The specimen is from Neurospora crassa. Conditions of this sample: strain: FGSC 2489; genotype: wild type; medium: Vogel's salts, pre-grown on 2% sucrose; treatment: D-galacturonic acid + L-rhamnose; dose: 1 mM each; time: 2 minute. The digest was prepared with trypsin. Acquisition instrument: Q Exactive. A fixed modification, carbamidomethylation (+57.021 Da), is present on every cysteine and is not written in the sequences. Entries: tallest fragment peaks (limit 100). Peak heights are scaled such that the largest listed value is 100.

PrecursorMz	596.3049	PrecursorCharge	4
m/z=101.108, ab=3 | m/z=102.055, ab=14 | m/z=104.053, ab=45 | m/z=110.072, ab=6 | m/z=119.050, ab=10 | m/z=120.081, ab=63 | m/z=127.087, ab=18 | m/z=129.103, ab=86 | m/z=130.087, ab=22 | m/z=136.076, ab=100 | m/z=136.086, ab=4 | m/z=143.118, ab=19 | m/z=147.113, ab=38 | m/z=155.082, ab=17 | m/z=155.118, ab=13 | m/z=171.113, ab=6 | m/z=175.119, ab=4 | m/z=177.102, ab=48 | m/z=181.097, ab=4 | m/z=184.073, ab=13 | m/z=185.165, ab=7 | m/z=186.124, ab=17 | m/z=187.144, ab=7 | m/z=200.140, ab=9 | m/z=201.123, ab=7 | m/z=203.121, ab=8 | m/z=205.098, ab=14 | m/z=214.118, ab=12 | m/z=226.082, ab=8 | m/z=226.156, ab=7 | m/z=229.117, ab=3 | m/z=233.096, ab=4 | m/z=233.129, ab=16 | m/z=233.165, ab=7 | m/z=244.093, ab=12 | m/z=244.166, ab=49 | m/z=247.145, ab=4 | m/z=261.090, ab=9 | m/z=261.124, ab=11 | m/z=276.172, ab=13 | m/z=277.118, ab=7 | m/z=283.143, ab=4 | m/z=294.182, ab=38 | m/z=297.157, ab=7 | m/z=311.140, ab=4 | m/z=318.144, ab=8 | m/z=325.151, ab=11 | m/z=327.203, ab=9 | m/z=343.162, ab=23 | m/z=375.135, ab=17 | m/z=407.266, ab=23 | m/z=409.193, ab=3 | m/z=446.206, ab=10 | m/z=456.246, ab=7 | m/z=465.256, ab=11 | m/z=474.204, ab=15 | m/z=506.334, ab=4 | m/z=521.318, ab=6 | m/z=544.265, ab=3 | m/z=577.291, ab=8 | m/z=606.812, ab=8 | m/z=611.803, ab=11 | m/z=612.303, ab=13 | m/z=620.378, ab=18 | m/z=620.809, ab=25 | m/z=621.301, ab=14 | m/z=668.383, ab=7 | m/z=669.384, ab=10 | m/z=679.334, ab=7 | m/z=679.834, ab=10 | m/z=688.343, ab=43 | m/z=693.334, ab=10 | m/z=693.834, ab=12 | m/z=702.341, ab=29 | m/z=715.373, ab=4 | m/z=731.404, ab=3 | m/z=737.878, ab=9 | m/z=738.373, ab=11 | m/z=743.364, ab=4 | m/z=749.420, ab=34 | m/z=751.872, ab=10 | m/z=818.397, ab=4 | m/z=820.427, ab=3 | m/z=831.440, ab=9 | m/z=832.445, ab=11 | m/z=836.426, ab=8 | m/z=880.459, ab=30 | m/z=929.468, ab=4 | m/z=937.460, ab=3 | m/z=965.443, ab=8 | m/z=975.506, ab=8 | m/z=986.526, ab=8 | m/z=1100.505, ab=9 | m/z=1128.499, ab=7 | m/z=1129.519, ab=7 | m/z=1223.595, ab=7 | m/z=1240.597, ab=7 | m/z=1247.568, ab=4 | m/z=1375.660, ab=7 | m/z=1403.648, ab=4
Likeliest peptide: KFEFQRPYGSYVMENVLFK
Conf.: firm
Modifications: none
Formula: C113H164N26O29S
Mass error: +1.1 ppm
Intensity explained: 61%
Protein match: 2-methylcitrate dehydratase (NCU00680, Q7SHX3)
Residues: 338-356
Species: Neurospora crassa
Measured neutral mass: 2381.190 Da
Residues the ladder does not order: K1-F2, E3-G9
Interpreted peaks: 147.113: y_1, 294.182: y_2, 407.266: y_3, 506.334: y_4, 620.378: y_5, 749.420: y_6, 880.459: y_7, 276.172: b_2, 577.291: b_9^2, 1240.597: b_10, 620.809: b_10^2, 702.341: b_11^2, 751.872: b_12^2, 129.103: y_1-H2O, 130.087: y_1-NH3, 731.404: y_6-H2O, 1223.595: b_10-NH3, 611.803: b_10-H2O^2, 612.303: b_10-NH3^2, 693.334: b_11-H2O^2, 693.834: b_11-NH3^2, 743.364: b_12-NH3^2, 101.108: a_1, 186.124: int. NV-CO, 214.118: int. NV, 226.082: int. EN-H2O, 233.096: int. ME-CO, 233.129: int. PY-CO, 244.093: int. EN, 261.090: int. ME, 261.124: int. PY, 277.118: int. FE, 318.144: int. PYG, 325.151: int. ENV-H2O, 327.203: int. NVL, 343.162: int. ENV, 375.135: int. MEN, 456.246: int. ENVL, 474.204: int. VMEN, 102.055: imm. E, 104.053: imm. M, 120.081: imm. F, 136.076: imm. Y